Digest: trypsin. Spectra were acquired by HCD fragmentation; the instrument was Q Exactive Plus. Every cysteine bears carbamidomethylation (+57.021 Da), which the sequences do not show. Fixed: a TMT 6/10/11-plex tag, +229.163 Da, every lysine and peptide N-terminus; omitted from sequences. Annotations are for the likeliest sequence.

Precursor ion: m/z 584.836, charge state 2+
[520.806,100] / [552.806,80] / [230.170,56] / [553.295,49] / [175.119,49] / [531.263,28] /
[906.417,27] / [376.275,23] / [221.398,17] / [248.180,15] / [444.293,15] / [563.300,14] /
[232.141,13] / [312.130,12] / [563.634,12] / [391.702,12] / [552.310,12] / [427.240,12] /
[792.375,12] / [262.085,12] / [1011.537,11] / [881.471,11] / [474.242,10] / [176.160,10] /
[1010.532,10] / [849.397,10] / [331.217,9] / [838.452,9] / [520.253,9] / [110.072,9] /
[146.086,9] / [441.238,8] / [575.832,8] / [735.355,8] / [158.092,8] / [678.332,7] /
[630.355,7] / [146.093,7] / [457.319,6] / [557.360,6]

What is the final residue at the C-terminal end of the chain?
Arginine [R].

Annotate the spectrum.
imm(H) (110.07), y1-NH3 (158.09), y1 (175.12), cleaved tag (230.17), b1 (331.22), b6++ (391.70), b7++ (441.24), y4 (444.29), p-H2O++ (575.83), y6 (630.36), y8 (838.45), b7 (881.47)

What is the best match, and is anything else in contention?
THAGEGVIR (prob. 99%)